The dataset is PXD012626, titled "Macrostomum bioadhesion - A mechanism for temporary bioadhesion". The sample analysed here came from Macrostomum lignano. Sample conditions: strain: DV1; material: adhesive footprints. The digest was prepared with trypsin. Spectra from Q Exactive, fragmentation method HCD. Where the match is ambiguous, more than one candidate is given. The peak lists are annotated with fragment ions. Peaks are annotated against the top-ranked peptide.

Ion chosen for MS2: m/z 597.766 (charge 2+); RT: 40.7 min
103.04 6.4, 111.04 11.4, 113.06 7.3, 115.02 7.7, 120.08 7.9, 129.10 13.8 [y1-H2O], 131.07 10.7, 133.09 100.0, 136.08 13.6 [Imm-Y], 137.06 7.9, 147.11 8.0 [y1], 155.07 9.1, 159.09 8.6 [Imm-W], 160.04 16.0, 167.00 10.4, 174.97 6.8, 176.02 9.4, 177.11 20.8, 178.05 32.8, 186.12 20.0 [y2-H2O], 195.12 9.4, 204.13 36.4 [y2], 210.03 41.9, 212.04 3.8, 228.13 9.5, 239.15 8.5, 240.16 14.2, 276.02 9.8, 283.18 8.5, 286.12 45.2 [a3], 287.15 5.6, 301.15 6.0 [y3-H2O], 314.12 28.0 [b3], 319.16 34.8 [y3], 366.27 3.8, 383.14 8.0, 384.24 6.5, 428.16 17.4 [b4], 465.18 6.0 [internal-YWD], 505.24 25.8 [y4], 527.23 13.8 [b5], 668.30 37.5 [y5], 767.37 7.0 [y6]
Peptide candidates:
1. C(+39.99)GINVYWDGK (prob. 70%)
2. other (prob. 30%)
Measured neutral mass: 1193.517 Da